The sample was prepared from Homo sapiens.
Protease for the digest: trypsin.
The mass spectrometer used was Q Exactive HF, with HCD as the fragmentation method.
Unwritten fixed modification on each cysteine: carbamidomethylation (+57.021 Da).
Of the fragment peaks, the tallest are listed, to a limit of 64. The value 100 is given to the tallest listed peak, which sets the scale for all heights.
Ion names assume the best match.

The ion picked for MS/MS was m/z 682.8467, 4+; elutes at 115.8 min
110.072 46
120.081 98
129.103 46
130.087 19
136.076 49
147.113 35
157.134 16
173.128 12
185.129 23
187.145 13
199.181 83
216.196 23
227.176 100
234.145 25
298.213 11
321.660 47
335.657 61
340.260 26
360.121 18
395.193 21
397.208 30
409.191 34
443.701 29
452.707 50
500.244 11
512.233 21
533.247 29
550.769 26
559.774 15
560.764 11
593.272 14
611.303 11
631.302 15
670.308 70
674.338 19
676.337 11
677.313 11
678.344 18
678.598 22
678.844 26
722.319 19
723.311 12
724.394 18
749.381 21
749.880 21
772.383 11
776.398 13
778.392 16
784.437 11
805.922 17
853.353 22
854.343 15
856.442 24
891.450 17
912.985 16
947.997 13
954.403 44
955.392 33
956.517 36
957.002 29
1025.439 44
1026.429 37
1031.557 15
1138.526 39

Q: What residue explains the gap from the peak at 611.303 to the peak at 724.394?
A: The residue mass of leucine or isoleucine (L/I) is 113.084, which matches the gap of 113.091.

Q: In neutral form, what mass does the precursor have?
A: By the relation M = (m/z − 1.00728) × 4, M is 2727.358 Da.

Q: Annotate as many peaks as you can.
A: 147.113 is y1 +K, 234.145 is y2 +S, 397.208 is y3 +Y, 512.233 is y4 +D, 611.303 is y5 +V, 724.394 is y6 +L, 1031.557 is y9 +GHI, 749.381 is y13^2, 805.922 is y14^2 +L, 856.442 is y15^2 +T, 912.985 is y16^2 +L, 533.247 is b4, 670.308 is b5 +H, 335.657 is b5^2, 409.191 is b6^2 +F, 452.707 is b7^2 +S, 559.774 is b9^2 +LT, 631.302 is b16^3, 129.103 is y1-H2O, 130.087 is y1-NH3, 947.997 is y17-NH3^2, 443.701 is b7-H2O^2, 500.244 is b8-H2O^2, 550.769 is b9-H2O^2, 678.344 is p-H2O^4, 678.598 is p-NH3^4, 110.072 is Imm-H, 120.081 is Imm-F, 136.076 is Imm-Y, 678.844 is p-NH3^4 13C, 749.880 is y13^2 13C

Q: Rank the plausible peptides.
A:
- DRFNHFSLTLNTNHGHILVDYSK (confidence 99%)
Probably co-isolated: LLLATMESMNGGK [z=2] - 227.176 is b2, 340.260 is b3, 593.272 is y6, 722.319 is y7, 853.353 is y8, 954.403 is y9, 1025.439 is y10, 1138.526 is y11